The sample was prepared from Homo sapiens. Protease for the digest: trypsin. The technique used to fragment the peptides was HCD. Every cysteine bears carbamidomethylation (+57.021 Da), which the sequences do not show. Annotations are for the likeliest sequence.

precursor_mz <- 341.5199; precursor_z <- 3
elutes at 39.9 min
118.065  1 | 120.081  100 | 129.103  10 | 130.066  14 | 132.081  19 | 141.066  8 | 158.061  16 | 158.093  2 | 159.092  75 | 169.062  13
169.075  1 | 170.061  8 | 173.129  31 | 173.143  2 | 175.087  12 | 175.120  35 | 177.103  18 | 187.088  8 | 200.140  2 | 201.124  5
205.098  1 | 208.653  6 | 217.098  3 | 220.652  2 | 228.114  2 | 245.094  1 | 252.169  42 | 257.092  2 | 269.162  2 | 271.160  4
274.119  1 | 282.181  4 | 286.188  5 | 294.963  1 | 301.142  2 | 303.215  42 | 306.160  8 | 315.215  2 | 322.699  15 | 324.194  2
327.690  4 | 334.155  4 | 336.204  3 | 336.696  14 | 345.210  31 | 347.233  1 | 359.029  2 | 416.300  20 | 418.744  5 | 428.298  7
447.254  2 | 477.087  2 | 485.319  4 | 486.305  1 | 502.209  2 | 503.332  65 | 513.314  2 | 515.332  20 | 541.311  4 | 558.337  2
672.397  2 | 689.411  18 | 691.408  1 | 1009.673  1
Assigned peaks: 120.081 = F immonium, 158.093 = y1-NH3, 159.092 = W immonium, 169.062 = b2-H2O, 173.129 = int SL-CO, 175.120 = y1, 177.103 = int GF-CO, 200.140 = y3-NH3++, 201.124 = int SL, 205.098 = int GF, 208.653 = y3++, 252.169 = y4++, 274.119 = int WS, 286.188 = y2-NH3, 303.215 = y2, 306.160 = int FW-CO, 334.155 = int FW, 336.204 = y5-H2O++, 336.696 = y5-NH3++, 345.210 = y5++, 416.300 = y3, 418.744 = y6++, 447.254 = y7++, 485.319 = y4-H2O, 486.305 = y4-NH3, 502.209 = b4-H2O, 503.332 = y4, 689.411 = y5
Peptide matches:
* EGFWSLKR 99%
Modified residues: none; Molecular formula: C48H71N13O12; Theoretical neutral mass: 1021.5345 Da; Explained intensity: 74%; Source protein: Helicase SRCAP (SRCAP, Q6ZRS2); Species: Homo sapiens; Precursor neutral mass: 1021.538 Da; Residues the ladder does not order: none